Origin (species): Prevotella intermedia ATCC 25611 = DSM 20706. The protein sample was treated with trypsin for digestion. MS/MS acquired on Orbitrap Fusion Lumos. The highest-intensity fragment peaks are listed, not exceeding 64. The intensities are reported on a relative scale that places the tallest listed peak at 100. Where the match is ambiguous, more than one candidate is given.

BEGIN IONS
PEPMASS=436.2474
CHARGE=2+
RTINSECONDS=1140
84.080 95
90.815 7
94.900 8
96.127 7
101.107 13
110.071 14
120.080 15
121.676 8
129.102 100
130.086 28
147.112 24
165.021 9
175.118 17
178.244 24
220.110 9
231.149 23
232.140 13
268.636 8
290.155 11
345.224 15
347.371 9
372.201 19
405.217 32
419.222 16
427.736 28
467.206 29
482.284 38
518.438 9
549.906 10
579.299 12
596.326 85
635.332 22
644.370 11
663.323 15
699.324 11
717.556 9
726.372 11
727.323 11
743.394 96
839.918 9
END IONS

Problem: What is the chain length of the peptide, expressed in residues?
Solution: Residues: 7.

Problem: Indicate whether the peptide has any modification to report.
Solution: None to report.

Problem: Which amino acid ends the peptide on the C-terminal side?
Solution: R = arginine.

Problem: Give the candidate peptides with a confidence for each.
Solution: KFNHLGR (prob. 99%)

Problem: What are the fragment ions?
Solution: imm K-NH3 = 84.080; a1+ = 101.107; imm H = 110.071; imm F = 120.080; y1+ = 175.118; y2+ = 232.140; y5-NH3++ = 290.155; y3+ = 345.224; y6++ = 372.201; parent-NH3++ = 427.736; y4+ = 482.284; y5-NH3+ = 579.299; y5+ = 596.326; y6-NH3+ = 726.372; y6+ = 743.394

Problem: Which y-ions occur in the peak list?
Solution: y1, y2, y3, y4, y5 and y6.

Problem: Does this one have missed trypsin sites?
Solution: Yes, 1: after K1.

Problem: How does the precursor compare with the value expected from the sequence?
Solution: theoretical_mz=436.2485; error=-2.5 ppm.